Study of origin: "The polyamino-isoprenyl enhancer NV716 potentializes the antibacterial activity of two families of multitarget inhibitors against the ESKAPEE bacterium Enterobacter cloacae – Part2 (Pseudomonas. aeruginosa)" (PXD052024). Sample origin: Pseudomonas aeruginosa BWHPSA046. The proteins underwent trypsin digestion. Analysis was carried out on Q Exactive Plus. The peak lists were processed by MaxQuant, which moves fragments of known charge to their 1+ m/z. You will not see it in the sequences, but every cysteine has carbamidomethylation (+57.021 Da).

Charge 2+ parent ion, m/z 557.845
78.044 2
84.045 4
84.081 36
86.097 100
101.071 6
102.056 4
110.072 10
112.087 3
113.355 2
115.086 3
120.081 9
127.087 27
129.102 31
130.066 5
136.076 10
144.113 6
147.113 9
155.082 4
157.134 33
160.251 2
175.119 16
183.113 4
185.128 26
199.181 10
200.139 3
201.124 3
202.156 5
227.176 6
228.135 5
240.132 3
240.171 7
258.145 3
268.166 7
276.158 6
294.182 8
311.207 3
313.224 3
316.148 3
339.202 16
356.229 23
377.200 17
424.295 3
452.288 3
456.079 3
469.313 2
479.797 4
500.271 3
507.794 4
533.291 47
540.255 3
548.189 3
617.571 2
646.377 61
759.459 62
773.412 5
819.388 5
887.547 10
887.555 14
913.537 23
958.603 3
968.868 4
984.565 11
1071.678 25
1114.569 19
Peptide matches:
* LAK[Carbamyl]LLGVTEK [toss-up]
* [Carbamyl]-LAKLLGVTEK [toss-up]
These differ only in where the modification sits.
From protein: Carbamoyl phosphate synthase large chain (carB, P38100); Position in protein: 502-511; Species: Pseudomonas aeruginosa
Annotation (best match): 84.05: imm E-H2O, 84.08: imm K-NH3, 86.10: imm L/I, 102.06: imm E, 129.10: y1-H2O, 147.11: y1, 157.13: a2, 183.11: int(VT-H2O), 185.13: b2, 199.18: int(LL-CO), 201.12: int(VT), 227.18: int(LL), 258.15: y2-H2O, 276.16: y2, 311.21: b6-H2O^2, 339.20: b3-NH3, 356.23: b3, 377.20: y3, 452.29: b4-NH3, 469.31: b4, 533.29: y5, 646.38: y6, 759.46: y7, 913.54: y8-NH3, 984.57: y9-NH3